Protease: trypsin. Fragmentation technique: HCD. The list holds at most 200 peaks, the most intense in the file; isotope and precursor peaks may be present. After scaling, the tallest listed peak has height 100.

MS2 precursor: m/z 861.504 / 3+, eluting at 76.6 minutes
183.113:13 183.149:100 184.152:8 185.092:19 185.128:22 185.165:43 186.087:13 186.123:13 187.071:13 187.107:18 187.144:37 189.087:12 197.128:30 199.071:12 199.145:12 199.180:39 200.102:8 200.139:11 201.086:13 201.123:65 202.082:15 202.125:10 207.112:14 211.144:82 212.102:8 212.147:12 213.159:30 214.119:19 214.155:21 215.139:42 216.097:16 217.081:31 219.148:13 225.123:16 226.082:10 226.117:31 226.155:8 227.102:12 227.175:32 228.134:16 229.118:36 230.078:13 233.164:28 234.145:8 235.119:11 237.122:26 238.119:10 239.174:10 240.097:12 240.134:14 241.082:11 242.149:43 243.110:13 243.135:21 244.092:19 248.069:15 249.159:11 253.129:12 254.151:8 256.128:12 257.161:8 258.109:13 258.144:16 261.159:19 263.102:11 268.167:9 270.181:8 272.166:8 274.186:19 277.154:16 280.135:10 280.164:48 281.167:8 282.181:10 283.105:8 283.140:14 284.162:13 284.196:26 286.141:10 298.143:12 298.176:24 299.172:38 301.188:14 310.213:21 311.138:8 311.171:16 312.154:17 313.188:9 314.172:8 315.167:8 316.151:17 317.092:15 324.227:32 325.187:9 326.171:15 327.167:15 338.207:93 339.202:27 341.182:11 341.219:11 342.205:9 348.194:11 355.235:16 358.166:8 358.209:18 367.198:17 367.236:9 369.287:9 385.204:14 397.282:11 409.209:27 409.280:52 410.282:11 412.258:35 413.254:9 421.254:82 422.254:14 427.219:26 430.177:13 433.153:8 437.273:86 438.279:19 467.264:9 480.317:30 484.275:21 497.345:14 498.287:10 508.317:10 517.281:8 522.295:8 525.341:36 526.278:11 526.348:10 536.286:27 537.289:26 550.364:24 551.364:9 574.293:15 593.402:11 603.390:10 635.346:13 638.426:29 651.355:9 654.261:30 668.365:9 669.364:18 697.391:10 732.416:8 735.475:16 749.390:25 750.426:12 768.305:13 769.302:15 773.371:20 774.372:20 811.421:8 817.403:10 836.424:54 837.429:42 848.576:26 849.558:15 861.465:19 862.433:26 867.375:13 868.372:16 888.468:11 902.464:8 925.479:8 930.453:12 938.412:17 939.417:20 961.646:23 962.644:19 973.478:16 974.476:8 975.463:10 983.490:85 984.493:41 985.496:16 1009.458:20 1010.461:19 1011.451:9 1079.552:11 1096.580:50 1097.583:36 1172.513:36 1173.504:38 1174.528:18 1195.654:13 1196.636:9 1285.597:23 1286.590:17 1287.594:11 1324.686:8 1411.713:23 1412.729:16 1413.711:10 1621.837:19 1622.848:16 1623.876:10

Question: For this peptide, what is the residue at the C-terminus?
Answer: Arginine, written R.

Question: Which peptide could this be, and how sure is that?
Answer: LGIQLLPLLPISEVLFSNVDFVR
Confidence: confident, 99%

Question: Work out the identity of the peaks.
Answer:
  983.490 y8
  421.254 y3
  836.424 y7
  1096.580 y9
  280.164 int(PIS-H2O)
  837.429 y7 isotope
  984.493 y8 isotope
  299.172 int(GIQ)
  525.341 b5
  1097.583 y9 isotope
  412.258 b4
  324.227 int(LLP)
  638.426 b6
  536.286 y4
  284.196 b3
  427.219 int(PISE)
  848.576 b8
  749.390 y6
  298.176 int(PIS)
  961.646 b9
  1411.713 y12
  962.644 b9 isotope
  1621.837 y14
  274.186 y2
  316.151 int(SEV)
  355.235 int(IQL)
  985.496 y8 2nd isotope
  1622.848 y14 isotope
  735.475 b7
  422.254 y3 isotope
  497.345 a5
  1195.654 y10
  635.346 y5
  348.194 int(LFS)
  1079.552 y9-NH3
  508.317 b5-NH3
  526.348 b5 isotope
  257.161 y2-NH3
  811.421 y14++
  1324.686 y11
  281.167 int(PIS-H2O) isotope

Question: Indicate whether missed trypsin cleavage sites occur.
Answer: No site was missed.